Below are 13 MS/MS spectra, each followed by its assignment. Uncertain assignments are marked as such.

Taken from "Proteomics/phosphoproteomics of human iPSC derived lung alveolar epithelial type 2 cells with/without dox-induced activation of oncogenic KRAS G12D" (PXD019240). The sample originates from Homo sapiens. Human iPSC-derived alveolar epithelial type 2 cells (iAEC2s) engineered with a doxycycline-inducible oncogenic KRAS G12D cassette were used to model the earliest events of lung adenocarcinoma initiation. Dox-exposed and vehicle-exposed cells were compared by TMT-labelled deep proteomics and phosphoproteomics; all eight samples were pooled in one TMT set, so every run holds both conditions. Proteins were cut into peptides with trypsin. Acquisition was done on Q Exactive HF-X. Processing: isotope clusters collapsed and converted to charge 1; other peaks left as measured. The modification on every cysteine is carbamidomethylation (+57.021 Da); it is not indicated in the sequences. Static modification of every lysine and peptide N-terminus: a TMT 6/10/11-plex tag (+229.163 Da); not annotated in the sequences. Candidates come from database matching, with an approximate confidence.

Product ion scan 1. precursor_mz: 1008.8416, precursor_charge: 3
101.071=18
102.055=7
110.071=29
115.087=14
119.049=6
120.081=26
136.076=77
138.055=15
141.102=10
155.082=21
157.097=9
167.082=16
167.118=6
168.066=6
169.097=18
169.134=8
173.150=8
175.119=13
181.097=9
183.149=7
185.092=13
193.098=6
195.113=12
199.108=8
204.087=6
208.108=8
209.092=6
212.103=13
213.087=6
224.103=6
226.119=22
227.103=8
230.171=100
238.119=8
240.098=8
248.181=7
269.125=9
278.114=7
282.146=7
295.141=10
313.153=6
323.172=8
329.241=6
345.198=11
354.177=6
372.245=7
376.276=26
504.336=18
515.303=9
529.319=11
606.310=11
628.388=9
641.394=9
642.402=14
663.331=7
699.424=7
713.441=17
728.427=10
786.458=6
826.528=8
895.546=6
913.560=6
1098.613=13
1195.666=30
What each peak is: 102.055 immonium E, 110.071 immonium H, 230.171 intact tag, 282.146 PPS internal, 329.241 b1, 376.276 y1, 504.336 y3, 529.319 b3, 641.394 y4, 642.402 b4, 713.441 b5, 728.427 y5, 826.528 b6, 895.546 b7-H2O, 913.560 b7, 1098.613 y9, 1195.666 y10
Assignment: VAELALSLS(ph)STSDDEPPSSVSHGAK selected as M+2
Match confidence: 35%
Other contenders: VAELALSLSS(ph)TSDDEPPSSVSHGAK selected as M+2, probability 25%; VAELALSLSSTS(ph)DDEPPSSVSHGAK selected as M+2, probability 20%; VAELALSLSST(ph)SDDEPPSSVSHGAK selected as M+2, probability 15%

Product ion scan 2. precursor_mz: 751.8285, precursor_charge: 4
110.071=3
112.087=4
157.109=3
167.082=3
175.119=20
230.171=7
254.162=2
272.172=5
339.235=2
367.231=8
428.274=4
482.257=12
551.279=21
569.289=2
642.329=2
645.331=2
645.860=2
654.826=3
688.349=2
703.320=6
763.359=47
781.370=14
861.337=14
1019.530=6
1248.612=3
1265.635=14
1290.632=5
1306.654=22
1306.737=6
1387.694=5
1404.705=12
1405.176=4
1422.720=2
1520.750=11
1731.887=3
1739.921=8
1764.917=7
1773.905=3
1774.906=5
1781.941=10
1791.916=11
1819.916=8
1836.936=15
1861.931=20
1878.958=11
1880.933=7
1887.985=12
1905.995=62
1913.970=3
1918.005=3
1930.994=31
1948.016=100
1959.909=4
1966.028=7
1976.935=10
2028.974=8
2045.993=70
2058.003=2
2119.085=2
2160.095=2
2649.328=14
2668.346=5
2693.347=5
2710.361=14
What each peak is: 110.071 immonium H, 112.087 immonium R-NH3, 157.109 y1-H2O, 175.119 y1, 230.171 intact tag, 339.235 a1, 367.231 b1, 428.274 y3, 482.257 b2, 551.279 b3-H3PO4, 763.359 b5-H3PO4, 861.337 b5, 1781.941 y16-H3PO4, 2045.993 y18-H3PO4
Assignment: HDS(ph)PDPS(ph)PPRRPQHNSSGAS(ph)PRR
Match confidence: 65%
Other contenders: HDS(ph)PDPS(ph)PPRRPQHNSS(ph)GASPRR, probability 10%; HDS(ph)PDPS(ph)PPRRPQHNS(ph)SGASPRR, probability 10%

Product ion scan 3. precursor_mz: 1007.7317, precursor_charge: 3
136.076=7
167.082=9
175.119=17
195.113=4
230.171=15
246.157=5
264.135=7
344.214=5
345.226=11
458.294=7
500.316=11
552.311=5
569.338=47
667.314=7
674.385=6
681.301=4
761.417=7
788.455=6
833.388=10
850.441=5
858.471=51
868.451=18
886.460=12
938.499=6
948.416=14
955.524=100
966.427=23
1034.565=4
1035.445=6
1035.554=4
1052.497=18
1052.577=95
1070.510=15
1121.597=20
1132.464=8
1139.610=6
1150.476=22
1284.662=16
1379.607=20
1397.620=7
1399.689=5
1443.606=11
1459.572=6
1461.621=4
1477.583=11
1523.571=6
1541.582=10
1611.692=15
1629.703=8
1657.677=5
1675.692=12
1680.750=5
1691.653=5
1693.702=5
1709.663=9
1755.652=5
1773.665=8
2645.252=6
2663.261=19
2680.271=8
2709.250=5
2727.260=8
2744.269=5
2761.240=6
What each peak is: 136.076 immonium Y, 175.119 y1, 195.113 PP internal, 230.171 intact tag, 246.157 y2, 344.214 b1, 345.226 y3, 500.316 b2, 569.338 b3-H3PO4, 667.314 b3, 674.385 y6, 761.417 y7, 833.388 b5-H2O, 858.471 y8, 868.451 b6-H3PO4, 938.499 y9-NH3, 948.416 b6-H2O, 955.524 y9, 966.427 b6, 1034.565 y10-H2O, 1035.445 b7-H3PO4, 1035.554 y10-NH3, 1052.577 y10, 1121.597 y11-H3PO4, 1150.476 b8-H3PO4, 1284.662 y12-H3PO4, 1399.689 y13-H3PO4, 1541.582 b11-H3PO4
Assignment: NRS(ph)PSDS(ph)DM(ox)EDYS(ph)PPPSLSEVAR
Match confidence: 98%

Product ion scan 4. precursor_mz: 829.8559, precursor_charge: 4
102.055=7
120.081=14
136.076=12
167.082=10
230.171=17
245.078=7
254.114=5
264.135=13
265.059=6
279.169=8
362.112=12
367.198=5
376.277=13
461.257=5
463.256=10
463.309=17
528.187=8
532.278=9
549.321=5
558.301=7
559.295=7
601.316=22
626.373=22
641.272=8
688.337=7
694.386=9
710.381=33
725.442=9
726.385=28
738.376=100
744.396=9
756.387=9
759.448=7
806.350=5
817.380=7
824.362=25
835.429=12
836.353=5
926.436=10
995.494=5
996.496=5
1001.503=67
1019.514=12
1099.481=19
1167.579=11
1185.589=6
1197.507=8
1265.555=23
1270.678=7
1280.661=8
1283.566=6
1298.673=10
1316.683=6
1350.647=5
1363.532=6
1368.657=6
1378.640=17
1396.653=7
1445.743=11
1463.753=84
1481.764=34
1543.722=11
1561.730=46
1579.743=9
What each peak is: 102.055 immonium E, 120.081 immonium F, 136.076 immonium Y, 230.171 intact tag, 558.301 y6, 759.448 b5, 995.494 y11-H3PO4, 996.496 y11-H3PO4 13C
Assignment: TISIDENM(ox)EPS(ph)PTGDFYPS(ph)PSSPAAGSR selected as M+1
Match confidence: 15%
Other contenders: TISIDENM(ox)EPSPTGDFY(ph)PS(ph)PSSPAAGSR selected as M+1, probability 10%; TISIDENM(ox)EPSPTGDFY(ph)PSPSS(ph)PAAGSR selected as M+1, probability 5%

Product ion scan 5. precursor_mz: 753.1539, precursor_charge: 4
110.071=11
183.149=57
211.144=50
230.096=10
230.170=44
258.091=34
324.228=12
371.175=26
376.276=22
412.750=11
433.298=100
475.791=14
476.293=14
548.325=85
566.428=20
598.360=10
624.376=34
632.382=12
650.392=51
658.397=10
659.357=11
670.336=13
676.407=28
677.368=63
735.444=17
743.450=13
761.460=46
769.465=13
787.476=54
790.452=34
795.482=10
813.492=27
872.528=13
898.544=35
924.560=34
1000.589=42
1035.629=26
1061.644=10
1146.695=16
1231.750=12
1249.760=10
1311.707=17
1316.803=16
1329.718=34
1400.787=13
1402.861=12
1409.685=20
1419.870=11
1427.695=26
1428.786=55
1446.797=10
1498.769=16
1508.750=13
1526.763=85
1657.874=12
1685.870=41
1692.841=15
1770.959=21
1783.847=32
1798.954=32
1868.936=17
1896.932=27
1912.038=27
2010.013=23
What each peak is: 183.149 LP-CO internal, 211.144 LP internal, 230.096 PC-CO internal, 230.170 intact tag, 258.091 PC internal, 324.228 ILP internal, 371.175 PCI internal, 376.276 y1, 433.298 y2, 548.325 y3, 659.357 y4-H2O, 670.336 b4-H3PO4, 676.407 y14^3, 677.368 y4, 790.452 y5, 1000.589 y7, 1329.718 b9-H3PO4, 1409.685 b9-H2O, 1427.695 b9, 1428.786 b10-H3PO4, 1498.769 a10, 1508.750 b10-H2O, 1526.763 b10, 1685.870 b12-H3PO4, 1783.847 b12, 1798.954 b13-H3PO4, 1868.936 a13, 1896.932 b13, 1912.038 b14-H3PO4, 2010.013 b14
Assignment: QNS(ph)EGSASKVPCILPIIEN(deam)GK
Match confidence: 65%

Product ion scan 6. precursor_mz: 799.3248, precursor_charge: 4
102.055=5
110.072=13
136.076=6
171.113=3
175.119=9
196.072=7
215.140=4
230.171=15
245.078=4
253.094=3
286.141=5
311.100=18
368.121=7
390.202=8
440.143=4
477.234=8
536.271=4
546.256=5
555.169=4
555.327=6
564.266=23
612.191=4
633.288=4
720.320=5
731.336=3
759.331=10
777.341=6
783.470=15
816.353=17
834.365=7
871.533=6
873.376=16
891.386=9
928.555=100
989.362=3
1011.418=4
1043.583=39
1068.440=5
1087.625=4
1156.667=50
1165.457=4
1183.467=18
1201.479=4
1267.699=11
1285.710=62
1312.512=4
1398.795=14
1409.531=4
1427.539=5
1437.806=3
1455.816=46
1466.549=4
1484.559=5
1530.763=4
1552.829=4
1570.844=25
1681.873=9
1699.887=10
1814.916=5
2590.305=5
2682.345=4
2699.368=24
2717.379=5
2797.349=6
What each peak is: 102.055 immonium E, 171.113 GL internal, 175.119 y1, 230.171 intact tag, 245.078 DE internal, 286.141 DGL internal, 390.202 b1, 477.234 b2, 536.271 a3, 546.256 b3-H2O, 564.266 b3, 633.288 b4-H3PO4, 720.320 b5-H3PO4, 777.341 b6-H3PO4, 783.470 y6-NH3, 834.365 b7-H3PO4, 871.533 y7, 891.386 b8-H3PO4, 928.555 y8, 989.362 b8, 1043.583 y9, 1156.667 y10, 1267.699 y11-H2O, 1285.710 y11, 1398.795 y12, 1437.806 y13-H2O, 1455.816 y13, 1552.829 y14-H2O, 1570.844 y14, 1681.873 y15-H2O, 1699.887 y15, 1814.916 y16
Assignment: CSSS(ph)SGGGS(ph)S(ph)GDEDGLELDGAPGGGKR
Match confidence: 60%
Other contenders: CSSSS(ph)GGGS(ph)S(ph)GDEDGLELDGAPGGGKR, probability 35%

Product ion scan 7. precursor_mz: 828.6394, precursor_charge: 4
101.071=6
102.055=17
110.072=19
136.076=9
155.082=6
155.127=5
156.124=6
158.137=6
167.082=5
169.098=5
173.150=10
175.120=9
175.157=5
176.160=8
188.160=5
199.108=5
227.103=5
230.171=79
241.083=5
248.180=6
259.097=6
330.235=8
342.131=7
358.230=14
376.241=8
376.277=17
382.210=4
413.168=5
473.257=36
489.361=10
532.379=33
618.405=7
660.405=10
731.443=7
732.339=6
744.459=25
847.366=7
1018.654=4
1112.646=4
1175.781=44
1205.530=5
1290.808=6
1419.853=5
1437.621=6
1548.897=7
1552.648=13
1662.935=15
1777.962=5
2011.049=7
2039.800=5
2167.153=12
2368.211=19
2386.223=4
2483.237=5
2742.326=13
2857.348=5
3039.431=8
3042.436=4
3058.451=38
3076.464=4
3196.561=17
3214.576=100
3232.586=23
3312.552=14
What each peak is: 101.071 immonium Q, 102.055 immonium E, 136.076 immonium Y, 230.171 intact tag, 330.235 a1, 358.230 b1, 376.277 y1, 473.257 b2, 489.361 y2, 618.405 y3, 1175.781 y6, 1290.808 y7, 1419.853 y8, 1548.897 y9, 1662.935 y10, 1777.962 y11, 2011.049 y13-NH3, 2167.153 y14-NH3, 2368.211 y16-H2O, 2386.223 y16, 2483.237 y17-H2O
Assignment: QN(deam)GS(ph)NDSDRYSDNEEDSKIELK
Match confidence: 90%

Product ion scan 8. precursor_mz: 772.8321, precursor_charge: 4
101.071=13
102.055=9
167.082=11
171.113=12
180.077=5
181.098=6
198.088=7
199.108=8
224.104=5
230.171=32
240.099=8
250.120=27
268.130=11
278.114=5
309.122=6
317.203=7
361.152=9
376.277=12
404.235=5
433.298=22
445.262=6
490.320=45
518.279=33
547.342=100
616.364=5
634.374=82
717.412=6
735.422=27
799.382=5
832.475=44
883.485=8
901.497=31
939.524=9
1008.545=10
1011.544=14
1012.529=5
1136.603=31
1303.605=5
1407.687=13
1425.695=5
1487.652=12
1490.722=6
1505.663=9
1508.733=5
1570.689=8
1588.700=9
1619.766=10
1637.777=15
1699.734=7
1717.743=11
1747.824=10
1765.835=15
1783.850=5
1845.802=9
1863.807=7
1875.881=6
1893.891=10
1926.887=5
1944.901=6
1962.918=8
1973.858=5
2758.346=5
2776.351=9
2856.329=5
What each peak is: 101.071 immonium Q, 102.055 immonium E, 171.113 PT-CO internal, 181.098 PT-H2O internal, 199.108 PT internal, 230.171 intact tag, 317.203 b1, 376.277 y1, 404.235 b2, 433.298 y2, 490.320 y3, 518.279 b3, 547.342 y4, 616.364 y5-H2O, 634.374 y5, 717.412 y6-H2O, 735.422 y6, 832.475 y7, 901.497 y8-H3PO4, 939.524 b7, 1008.545 b8-H3PO4, 1136.603 b9-H3PO4, 1303.605 b10-H3PO4, 1505.663 b12-H3PO4, 1863.807 b15-H3PO4
Assignment: SSNPPARS(ph)QS(ph)SDTEQQS(ph)PTSGGGK
Match confidence: 45%
Other contenders: SSNPPARS(ph)QSSDT(ph)EQQS(ph)PTSGGGK, probability 25%; SSNPPARS(ph)QSS(ph)DTEQQS(ph)PTSGGGK, probability 15%

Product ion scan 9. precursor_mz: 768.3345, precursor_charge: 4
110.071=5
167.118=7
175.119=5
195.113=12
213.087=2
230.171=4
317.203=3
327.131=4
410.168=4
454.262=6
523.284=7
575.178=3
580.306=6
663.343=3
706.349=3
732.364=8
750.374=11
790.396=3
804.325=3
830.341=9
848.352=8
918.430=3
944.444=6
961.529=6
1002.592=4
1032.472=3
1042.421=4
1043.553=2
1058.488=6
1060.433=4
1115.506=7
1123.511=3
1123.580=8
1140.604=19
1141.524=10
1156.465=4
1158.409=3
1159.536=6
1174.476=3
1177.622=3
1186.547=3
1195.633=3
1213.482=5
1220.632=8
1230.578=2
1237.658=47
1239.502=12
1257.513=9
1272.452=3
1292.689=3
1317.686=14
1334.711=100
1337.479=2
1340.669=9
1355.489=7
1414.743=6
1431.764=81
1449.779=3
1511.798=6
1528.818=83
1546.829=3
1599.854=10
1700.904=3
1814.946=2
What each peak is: 110.071 immonium H, 167.118 PP-CO internal, 175.119 y1, 195.113 PP internal, 213.087 PD internal, 230.171 intact tag, 317.203 b1, 327.131 PDN internal, 454.262 b2, 523.284 b3-H3PO4, 580.306 b4-H3PO4, 790.396 y7-H3PO4, 848.352 b6-H3PO4, 1043.553 y9-H3PO4, 1060.433 b8-H3PO4, 1123.511 y9-H2O, 1140.604 y10-H3PO4, 1141.524 y9, 1158.409 b8, 1174.476 b9-H3PO4, 1237.658 y11-H3PO4, 1272.452 b9, 1334.711 y12-H3PO4, 1355.489 b10-H2O, 1431.764 y13-H3PO4, 1528.818 y14-H3PO4, 1599.854 y15-H3PO4, 1700.904 y16-H3PO4, 1814.946 y17-H3PO4
Assignment: SHS(ph)GTS(ph)PDNTAPPPPPPRPQPS(ph)HSR
Match confidence: 40%
Other contenders: SHS(ph)GTS(ph)PDNTAPPPPPPRPQPSHS(ph)R, probability 35%; SHS(ph)GT(ph)SPDNTAPPPPPPRPQPS(ph)HSR, probability 5%; SHS(ph)GT(ph)SPDNTAPPPPPPRPQPSHS(ph)R, probability 5%

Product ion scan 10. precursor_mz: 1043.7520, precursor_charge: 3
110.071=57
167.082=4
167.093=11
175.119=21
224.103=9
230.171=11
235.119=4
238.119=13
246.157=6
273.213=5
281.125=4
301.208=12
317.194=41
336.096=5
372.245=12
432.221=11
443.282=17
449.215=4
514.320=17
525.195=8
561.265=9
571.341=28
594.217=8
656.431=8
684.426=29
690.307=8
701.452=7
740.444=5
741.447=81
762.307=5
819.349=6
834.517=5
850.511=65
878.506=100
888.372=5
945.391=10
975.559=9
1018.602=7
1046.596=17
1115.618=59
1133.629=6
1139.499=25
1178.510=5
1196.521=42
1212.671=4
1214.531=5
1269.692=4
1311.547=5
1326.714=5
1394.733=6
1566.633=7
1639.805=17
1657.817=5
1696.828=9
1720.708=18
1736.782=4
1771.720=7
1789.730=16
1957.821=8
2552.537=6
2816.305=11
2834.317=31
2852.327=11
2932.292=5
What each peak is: 110.071 immonium H, 175.119 y1, 230.171 intact tag, 235.119 HP internal, 246.157 y2, 273.213 a1, 301.208 b1, 317.194 y3, 336.096 PAS(ph) internal, 372.245 b2, 432.221 y4, 443.282 b3, 514.320 b4, 561.265 y5, 571.341 b5, 656.431 a6, 684.426 b6, 690.307 y6, 741.447 b7, 819.349 y7, 850.511 a8, 878.506 b8, 888.372 y8-H3PO4, 945.391 y9-H3PO4, 975.559 b9, 1018.602 a10, 1046.596 b10, 1115.618 b11-H3PO4, 1139.499 y11-H3PO4, 1196.521 y12-H3PO4, 1212.671 b12-H3PO4, 1269.692 b13-H3PO4, 1311.547 y13-H3PO4, 1326.714 b14-H3PO4
Assignment: AAAAGLGHPAS(ph)PGGS(ph)EDGPPGS(ph)EEEDAAR
Match confidence: 45%

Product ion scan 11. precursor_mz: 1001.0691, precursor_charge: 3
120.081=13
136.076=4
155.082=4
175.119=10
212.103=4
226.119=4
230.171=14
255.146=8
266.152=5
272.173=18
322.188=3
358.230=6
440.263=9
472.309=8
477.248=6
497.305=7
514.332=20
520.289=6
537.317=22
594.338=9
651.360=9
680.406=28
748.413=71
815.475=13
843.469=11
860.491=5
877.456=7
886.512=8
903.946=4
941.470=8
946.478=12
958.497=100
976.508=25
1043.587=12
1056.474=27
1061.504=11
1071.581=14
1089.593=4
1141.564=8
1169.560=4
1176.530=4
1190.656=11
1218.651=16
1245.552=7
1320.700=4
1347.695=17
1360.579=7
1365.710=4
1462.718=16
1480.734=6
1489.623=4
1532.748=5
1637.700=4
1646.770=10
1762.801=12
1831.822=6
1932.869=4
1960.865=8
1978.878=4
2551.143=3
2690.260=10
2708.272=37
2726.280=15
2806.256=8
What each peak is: 120.081 immonium F, 136.076 immonium Y, 155.082 PG internal, 175.119 y1, 212.103 PGG internal, 230.171 intact tag, 255.146 y2-NH3, 266.152 PPA internal, 272.173 y2, 358.230 b1, 440.263 y4, 477.248 PGGPPA internal, 497.305 b2-NH3, 514.332 b2, 520.289 y5-NH3, 537.317 y5, 594.338 y6, 651.360 y7, 680.406 b4-H3PO4, 748.413 y8, 843.469 b5-H3PO4, 877.456 y9, 946.478 y10-H3PO4, 958.497 b6-H3PO4, 1056.474 b6, 1061.504 y11-H3PO4, 1071.581 b7-H3PO4, 1141.564 a7, 1169.560 b7, 1176.530 y12-H3PO4, 1218.651 b8-H3PO4, 1347.695 b9-H3PO4, 1462.718 b10-H3PO4
Assignment: QRPS(ph)YDIFEDS(ph)DDS(ph)EPGGPPAPR
Match confidence: 98%

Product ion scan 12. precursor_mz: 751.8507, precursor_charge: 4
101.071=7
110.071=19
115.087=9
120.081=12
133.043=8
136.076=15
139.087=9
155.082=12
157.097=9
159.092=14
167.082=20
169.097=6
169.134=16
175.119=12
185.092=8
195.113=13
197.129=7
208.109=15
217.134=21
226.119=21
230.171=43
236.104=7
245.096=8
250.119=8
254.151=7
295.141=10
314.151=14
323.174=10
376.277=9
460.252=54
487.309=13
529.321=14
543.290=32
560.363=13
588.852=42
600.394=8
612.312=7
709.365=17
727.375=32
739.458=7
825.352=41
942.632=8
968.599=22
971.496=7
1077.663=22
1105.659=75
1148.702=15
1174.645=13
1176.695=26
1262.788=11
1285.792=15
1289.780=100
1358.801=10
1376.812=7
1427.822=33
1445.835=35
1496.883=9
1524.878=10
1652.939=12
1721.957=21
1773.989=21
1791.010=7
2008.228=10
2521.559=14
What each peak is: 101.071 immonium Q, 110.071 immonium H, 120.081 immonium F, 157.097 PS-CO internal, 167.082 PS-H2O internal, 175.119 y1, 185.092 PS internal, 226.119 PQ internal, 230.171 intact tag, 460.252 y4, 543.290 y5-H3PO4, 588.852 b6^2, 727.375 y7-H3PO4, 825.352 y7, 968.599 b4, 971.496 y9-H3PO4, 1077.663 a5, 1105.659 b5, 1148.702 a6, 1176.695 b6, 1289.780 b7, 1358.801 b8-H2O, 1376.812 b8, 1445.835 b9-H3PO4
Assignment: SFKFHALSS(ph)PQS(ph)PFPST(ph)PTSR
Match confidence: 95%

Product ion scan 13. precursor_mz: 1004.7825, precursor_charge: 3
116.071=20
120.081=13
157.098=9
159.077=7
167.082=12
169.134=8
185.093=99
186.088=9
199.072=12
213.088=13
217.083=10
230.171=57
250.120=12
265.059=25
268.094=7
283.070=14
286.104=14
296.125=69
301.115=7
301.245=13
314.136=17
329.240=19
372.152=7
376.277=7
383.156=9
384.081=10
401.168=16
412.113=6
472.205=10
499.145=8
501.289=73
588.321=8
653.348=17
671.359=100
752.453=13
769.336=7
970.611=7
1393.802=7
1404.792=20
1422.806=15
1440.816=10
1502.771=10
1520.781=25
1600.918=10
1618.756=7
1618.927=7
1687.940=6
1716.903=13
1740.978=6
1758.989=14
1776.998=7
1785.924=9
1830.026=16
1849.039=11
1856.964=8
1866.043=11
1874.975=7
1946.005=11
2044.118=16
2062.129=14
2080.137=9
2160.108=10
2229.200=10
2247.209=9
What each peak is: 116.071 y1, 159.077 SA internal, 185.093 y2-H3PO4, 186.088 AN internal, 199.072 SE-H2O internal, 217.083 SE internal, 230.171 intact tag, 265.059 y2-H2O, 283.070 y2, 301.115 DAN internal, 301.245 a1, 314.136 y3-H3PO4, 329.240 b1, 372.152 DANA internal, 384.081 DST(ph) internal, 401.168 y4-H3PO4, 412.113 y3, 472.205 y5-H3PO4, 499.145 y4, 501.289 b3, 588.321 b4, 671.359 b5-H3PO4, 769.336 b5, 1520.781 b10-H3PO4, 1618.756 b10, 1716.903 b12-H3PO4, 1874.975 b14-H3PO4, 1946.005 b15-H3PO4, 2160.108 b17-H3PO4
Assignment: VGDST(ph)PVS(ph)EKPVSAAVDANASES(ph)P
Match confidence: 95%